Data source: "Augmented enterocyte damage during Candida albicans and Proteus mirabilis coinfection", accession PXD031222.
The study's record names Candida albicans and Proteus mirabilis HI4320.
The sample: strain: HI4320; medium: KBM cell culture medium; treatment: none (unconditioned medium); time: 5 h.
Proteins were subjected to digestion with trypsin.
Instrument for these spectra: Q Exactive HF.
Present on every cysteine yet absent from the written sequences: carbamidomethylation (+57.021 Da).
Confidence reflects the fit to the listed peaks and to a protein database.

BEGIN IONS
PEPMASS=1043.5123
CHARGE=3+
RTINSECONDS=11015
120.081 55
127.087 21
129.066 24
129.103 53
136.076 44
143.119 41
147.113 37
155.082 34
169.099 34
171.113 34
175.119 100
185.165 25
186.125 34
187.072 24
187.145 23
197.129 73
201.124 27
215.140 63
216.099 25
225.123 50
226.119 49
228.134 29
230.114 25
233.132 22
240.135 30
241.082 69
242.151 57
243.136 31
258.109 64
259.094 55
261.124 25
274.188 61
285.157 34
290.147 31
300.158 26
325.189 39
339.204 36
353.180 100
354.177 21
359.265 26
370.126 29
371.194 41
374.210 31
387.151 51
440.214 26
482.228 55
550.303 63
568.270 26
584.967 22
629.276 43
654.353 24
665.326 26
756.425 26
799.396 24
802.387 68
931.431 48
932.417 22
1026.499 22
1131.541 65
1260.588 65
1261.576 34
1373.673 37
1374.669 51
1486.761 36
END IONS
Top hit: ELQEEIGINVTQCQLLETVEHDFIDR (firm)
Modifications: only the fixed ones
Chemical formula: C134H214N36O48S
Calculated monoisotopic mass: 3127.5132 Da
Explained intensity: 45%
Bond coverage: 14 of 25
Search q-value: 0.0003
Protein's organism: Proteus mirabilis
Observed mass: 3127.515 Da
Stretches of unproven order: E1-L2, I6-G7, I8-Q14, T18-V19, F23-I24
Peak identities:
175.119	y(1)
290.147	y(2)
550.303	y(4)
665.326	y(5)
802.387	y(6)
931.431	y(7)
1131.541	y(9)
1260.588	y(10)
1373.673	y(11)
1486.761	y(12)
243.136	b(2)
371.194	b(3)
629.276	b(5)
799.396	b(7)
225.123	b(2)-H2O
353.180	b(3)-H2O
482.228	b(4)-H2O
215.140	a(2)
285.157	int GIN
300.158	int EIG
387.151	int QEE
120.081	immonium F
1374.669	y(11)+i